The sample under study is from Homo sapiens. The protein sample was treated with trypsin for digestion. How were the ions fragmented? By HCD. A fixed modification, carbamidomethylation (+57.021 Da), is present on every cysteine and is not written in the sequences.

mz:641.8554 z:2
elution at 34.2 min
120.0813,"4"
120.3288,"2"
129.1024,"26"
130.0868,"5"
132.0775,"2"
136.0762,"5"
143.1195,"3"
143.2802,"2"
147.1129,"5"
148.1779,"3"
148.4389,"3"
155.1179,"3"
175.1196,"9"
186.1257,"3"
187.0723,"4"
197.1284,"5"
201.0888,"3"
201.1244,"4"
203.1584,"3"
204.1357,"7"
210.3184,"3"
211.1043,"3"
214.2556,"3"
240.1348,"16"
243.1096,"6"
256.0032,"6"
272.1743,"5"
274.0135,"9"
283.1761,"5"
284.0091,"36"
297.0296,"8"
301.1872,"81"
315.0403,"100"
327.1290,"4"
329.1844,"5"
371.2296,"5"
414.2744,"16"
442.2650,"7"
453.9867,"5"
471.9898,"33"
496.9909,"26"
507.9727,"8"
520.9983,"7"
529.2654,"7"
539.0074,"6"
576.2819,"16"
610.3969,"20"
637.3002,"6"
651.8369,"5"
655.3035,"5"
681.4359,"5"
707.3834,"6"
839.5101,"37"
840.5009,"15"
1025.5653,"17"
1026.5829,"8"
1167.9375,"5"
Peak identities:
147.1129  y(1) +K
204.1357  y(2) +G
301.1872  y(3) +P
414.2744  y(4) +L
610.3969  y(6) +PV
681.4359  y(7) +A
839.5101  y(9) +GT
1025.5653  y(11) +GQ(+0.98)
129.1024  y(1)-H2O
130.0868  y(1)-NH3
186.1257  y(2)-H2O
283.1761  y(3)-H2O
240.1348  b(3)-H2O
655.3035  b(8)-H2O
Leading candidate: GSLGQ(+0.98)GTAPVLPGK
Confidence in the match: confident
Runners-up: nothing close
Bond coverage: 8 of 13
Protein match: Treacle protein (TCOF1, Q13428)
Protein positions: 733-746
Organism: Homo sapiens
Observed mass: 1281.696 Da
Residues the ladder does not order: G1-L3, G4-Q5, G6-T7, P9-V10